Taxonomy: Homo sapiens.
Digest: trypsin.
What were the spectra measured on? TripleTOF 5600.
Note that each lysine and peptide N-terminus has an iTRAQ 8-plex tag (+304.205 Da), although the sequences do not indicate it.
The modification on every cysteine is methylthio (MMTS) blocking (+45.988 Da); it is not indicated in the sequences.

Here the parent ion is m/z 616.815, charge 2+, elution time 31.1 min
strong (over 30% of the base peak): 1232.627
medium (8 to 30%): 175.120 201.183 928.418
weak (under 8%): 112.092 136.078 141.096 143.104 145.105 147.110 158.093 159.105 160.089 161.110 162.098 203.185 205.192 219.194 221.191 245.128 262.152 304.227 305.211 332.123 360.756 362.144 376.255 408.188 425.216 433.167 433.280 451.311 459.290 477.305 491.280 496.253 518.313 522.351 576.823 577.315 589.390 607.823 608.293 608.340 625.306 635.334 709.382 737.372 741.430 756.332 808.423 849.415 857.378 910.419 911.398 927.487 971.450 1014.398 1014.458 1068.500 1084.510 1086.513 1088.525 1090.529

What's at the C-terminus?
Arginine (R).

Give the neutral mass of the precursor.
Using (m/z − 1.00728) × 2, the mass is 1231.615 Da.

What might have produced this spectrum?
- ATMEAYSR - 99%

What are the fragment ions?
- parent, 1232.627
- y1, 175.120
- b1, 376.255
- y4, 496.253
- y7, 857.378
- b4, 737.372
- imm(Y), 136.078
- y1-NH3, 158.093
- y6, 756.332
- b3, 608.340
- y2-NH3, 245.128
- b5, 808.423
- y3-NH3, 408.188
- parent-NH3^2, 608.293
- b2, 477.305
- b2-H2O, 459.290
- y5, 625.306
- y3, 425.216
- y2, 262.152